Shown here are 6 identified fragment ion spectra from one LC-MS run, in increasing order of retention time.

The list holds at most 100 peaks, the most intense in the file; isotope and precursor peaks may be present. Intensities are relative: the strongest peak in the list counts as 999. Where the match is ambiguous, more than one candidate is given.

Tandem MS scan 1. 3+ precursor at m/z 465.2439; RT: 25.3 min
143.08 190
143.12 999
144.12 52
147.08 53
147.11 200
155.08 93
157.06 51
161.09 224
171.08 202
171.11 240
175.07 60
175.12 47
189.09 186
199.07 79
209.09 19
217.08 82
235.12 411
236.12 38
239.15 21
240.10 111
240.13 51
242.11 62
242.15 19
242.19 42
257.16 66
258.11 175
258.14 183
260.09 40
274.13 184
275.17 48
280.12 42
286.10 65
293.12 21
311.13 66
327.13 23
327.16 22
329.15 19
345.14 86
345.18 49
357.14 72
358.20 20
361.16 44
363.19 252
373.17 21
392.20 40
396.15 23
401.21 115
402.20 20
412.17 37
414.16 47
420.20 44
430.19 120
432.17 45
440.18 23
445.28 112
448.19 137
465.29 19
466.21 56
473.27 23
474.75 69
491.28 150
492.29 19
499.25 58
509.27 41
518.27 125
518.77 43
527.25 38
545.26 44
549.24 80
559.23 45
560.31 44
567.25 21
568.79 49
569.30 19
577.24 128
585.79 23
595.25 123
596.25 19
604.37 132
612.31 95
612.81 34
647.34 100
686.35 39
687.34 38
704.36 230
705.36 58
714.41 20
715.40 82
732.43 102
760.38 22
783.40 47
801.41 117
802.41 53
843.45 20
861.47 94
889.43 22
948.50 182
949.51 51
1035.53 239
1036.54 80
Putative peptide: AVSTSSEQLKSEK
P(correct): 99%
Alternatives: n/a
Explained intensity: 58%
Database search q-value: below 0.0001
Peak labels: a2 (143.12), a2 isotope (144.12), internal SS-CO (147.08), y1 (147.11), internal SS-H2O (157.06), internal ST-CO (161.09), internal ST-H2O (171.08), b2 (171.11), internal SS (175.07), internal ST (189.09), internal SE-H2O (199.07), internal SE (217.08), internal EQ-H2O (240.10), b3-H2O (240.13), internal QL (242.15), internal LK (242.19), internal EQ (258.11), b3 (258.14), internal SEQ-H2O (327.13), internal SEQ (345.14), y3-H2O (345.18), y6-NH3++ (358.20), y3 (363.19), internal SSEQ (432.17), y4-H2O (473.27), y8++ (474.75), y4 (491.28), y4 isotope (492.29), y9-H2O++ (509.27), y9++ (518.27), y9++ isotope (518.77), y10++ (568.79), y10++ isotope (569.30), y5 (604.37), y11++ (612.31), y11++ isotope (612.81), y6-H2O (714.41), y6-NH3 (715.40), y6 (732.43), y7-H2O (843.45), y7 (861.47), y8 (948.50), y8 isotope (949.51), y9 (1035.53), y9 isotope (1036.54)
Apparently also in the isolation window: HPGSSEPGSDGLQK [z=3] - b2 (235.12), y2 (275.17), y4 (445.28), b5 (466.21), y5 (560.31), b6 (595.25), y6 (647.34), y7 (704.36), y8 (801.41)

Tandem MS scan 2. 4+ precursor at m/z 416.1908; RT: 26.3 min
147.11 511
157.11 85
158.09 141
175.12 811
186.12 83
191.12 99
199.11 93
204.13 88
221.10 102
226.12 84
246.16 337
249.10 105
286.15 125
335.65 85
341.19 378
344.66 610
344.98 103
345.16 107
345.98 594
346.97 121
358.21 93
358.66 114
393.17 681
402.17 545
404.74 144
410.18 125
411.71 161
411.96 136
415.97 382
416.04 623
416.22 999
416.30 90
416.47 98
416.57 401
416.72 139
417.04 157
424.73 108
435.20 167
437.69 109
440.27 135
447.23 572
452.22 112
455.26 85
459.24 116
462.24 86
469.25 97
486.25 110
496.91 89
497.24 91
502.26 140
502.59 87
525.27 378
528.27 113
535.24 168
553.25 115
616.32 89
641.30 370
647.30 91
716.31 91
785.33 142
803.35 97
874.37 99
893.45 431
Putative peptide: HRDGSYSAFGDQHGK
P(correct): 99%
Alternatives: n/a
Explained intensity: 27%
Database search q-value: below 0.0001
Peak labels: y1 (147.11), y2-H2O (186.12), y2 (204.13), y3 (341.19), b6++ (358.66), b7-H2O++ (393.17), b7++ (402.17), b8++ (437.69), y4-NH3 (452.22), y4 (469.25), b5-H2O (535.24), b5 (553.25), y6 (641.30), b6 (716.31), b7-H2O (785.33), b7 (803.35), b8 (874.37)

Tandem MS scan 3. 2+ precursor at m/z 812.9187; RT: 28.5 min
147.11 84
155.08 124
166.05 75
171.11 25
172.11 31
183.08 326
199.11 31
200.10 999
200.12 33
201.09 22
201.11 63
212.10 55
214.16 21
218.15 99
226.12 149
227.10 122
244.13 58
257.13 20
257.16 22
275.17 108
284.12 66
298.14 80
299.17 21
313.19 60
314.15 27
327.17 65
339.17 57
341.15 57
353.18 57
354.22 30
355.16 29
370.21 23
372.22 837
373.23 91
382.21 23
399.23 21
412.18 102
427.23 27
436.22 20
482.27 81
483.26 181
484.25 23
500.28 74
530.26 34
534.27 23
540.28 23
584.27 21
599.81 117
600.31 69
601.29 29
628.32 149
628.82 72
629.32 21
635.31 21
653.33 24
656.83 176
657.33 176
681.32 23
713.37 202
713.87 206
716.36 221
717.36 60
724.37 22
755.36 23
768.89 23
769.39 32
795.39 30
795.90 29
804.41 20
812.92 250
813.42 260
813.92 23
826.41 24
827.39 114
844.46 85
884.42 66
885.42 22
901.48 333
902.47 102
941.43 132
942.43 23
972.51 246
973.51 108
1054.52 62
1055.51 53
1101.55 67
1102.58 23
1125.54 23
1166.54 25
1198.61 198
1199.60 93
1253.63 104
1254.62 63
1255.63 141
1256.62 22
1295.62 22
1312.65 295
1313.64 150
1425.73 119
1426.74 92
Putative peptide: AQLGGPEAGKSEQPGAK
P(correct): 99%
Alternatives: n/a
Explained intensity: 86%
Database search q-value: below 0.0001
Peak labels: y1 (147.11), internal GP (155.08), internal LG (171.11), a2 (172.11), b2-NH3 (183.08), internal PE-CO (199.11), b2 (200.10), internal EA (201.09), b2 isotope (201.11), internal GGP (212.10), y2 (218.15), internal QP (226.12), internal PE (227.10), y3-H2O (257.16), y3 (275.17), internal GPE (284.12), internal PEA (298.14), internal QLG (299.17), b3 (313.19), internal GGPE (341.15), b4-NH3 (353.18), y4-H2O (354.22), internal EQP (355.16), b4 (370.21), y4 (372.22), y4 isotope (373.23), internal EQPG (412.18), b5 (427.23), y5-NH3 (483.26), y5 (500.28), y12++ (599.81), y12++ isotope (600.31), y13++ (628.32), y13++ isotope (628.82), y13++ 2nd isotope (629.32), b7-H2O (635.31), b7 (653.33), y14++ (656.83), y14++ isotope (657.33), y15++ (713.37), y15++ isotope (713.87), y7 (716.36), y7 isotope (717.36), b8 (724.37), y16-NH3++ (768.89), y16-NH3++ isotope (769.39), p-NH3++ (804.41), p++ (812.92), p++ isotope (813.42), p++ 2nd isotope (813.92), y8 (844.46), y9 (901.48), y9 isotope (902.47), y10 (972.51), y10 isotope (973.51), y11 (1101.55), b12 (1125.54), y12 (1198.61), y12 isotope (1199.60), b13 (1253.63), b13 isotope (1254.62), y13 (1255.63), y14-NH3 (1295.62), y14 (1312.65), y14 isotope (1313.64), y15 (1425.73), y15 isotope (1426.74)

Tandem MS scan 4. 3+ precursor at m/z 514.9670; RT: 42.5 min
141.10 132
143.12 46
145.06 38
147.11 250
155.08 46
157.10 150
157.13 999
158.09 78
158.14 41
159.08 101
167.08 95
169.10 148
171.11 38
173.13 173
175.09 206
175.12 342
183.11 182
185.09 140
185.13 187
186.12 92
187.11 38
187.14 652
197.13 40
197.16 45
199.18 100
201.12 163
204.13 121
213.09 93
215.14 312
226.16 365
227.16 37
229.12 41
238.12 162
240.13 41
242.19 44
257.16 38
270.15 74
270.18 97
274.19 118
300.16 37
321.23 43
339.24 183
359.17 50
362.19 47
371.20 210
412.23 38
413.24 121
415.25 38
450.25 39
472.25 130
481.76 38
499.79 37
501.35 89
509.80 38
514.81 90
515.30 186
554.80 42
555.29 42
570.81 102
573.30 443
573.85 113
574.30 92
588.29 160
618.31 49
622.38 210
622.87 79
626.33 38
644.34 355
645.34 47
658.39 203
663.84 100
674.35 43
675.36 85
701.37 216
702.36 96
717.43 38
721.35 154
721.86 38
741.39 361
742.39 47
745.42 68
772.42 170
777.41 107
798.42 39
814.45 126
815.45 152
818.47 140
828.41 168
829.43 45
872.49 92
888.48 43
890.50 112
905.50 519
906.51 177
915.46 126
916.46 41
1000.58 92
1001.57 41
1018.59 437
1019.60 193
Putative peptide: AIDPKLSTTDRVVK
P(correct): 99%
Alternatives: n/a
Explained intensity: 31%
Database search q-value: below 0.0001
Peak labels: y1 (147.11), a2 (157.13), a2 isotope (158.14), y3++ (173.13), b2 (185.13), b3 (300.16), internal PKL (339.24), y11+++ (415.25), internal TDRV (472.25), y4 (501.35), y9++ (509.80), y10++ (573.85), y11++ (622.38), y11++ isotope (622.87), y6 (717.43), y7 (818.47), y8-NH3 (888.48), y8 (905.50), y8 isotope (906.51), y9-H2O (1000.58), y9-H2O isotope (1001.57), y9 (1018.59), y9 isotope (1019.60)

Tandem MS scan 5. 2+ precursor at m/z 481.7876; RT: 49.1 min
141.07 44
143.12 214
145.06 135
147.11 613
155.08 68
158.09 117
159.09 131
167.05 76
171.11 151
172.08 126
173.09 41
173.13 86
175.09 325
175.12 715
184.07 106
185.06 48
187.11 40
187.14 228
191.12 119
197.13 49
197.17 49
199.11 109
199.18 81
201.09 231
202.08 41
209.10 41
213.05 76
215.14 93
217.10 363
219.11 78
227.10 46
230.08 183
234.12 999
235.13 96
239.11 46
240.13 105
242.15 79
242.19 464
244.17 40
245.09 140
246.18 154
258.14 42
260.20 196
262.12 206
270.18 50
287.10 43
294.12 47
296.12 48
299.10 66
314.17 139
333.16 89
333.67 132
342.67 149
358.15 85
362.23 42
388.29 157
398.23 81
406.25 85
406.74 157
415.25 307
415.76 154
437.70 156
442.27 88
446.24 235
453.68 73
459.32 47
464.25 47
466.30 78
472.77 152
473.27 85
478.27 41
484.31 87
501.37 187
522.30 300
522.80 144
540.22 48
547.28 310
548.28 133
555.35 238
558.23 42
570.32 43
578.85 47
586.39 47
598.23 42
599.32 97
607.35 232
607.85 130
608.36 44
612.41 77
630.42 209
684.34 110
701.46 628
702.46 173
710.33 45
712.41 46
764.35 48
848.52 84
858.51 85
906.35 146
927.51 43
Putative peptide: NFAELKIK
P(correct): 99%
Alternatives: n/a
Explained intensity: 32%
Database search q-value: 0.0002
Peak labels: y1 (147.11), a2 (234.12), a2 isotope (235.13), y2-H2O (242.19), b2-NH3 (245.09), y2 (260.20), b2 (262.12), internal AEL (314.17), b3 (333.16), y3 (388.29), internal ELKI (484.31), y4 (501.37), y5-H2O (612.41), y5 (630.42), y6 (701.46), y6 isotope (702.46), y7 (848.52)

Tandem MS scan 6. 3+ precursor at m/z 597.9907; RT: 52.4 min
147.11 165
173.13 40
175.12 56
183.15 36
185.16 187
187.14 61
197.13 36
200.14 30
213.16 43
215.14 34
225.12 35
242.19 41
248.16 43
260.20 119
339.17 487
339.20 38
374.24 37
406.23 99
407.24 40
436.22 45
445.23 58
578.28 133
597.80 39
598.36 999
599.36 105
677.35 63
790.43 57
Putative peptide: VLEHTAHTLLVGDSATK
P(correct): 99%
Alternatives: n/a
Explained intensity: 33%
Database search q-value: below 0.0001
Peak labels: y1 (147.11), a2 (185.16), internal TL-CO (187.14), internal TL-H2O (197.13), b2 (213.16), internal TL (215.14), y2 (248.16), y4 (406.23), b8-H2O++ (436.22), b8++ (445.23), y6 (578.28), y7 (677.35), y8 (790.43)

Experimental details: Organism of origin: Equus caballus. The study examines systemic proteome changes in early equine pregnancy by comparing blood plasma from pregnant and non-pregnant Thoroughbred mares at day 14 after ovulation. Plasma results were aligned with proteomes of uterine fluid (histotroph) and conceptus yolk sac fluid from 14-day pregnant mares. Protease: trypsin. MS/MS fragmentation: HCD.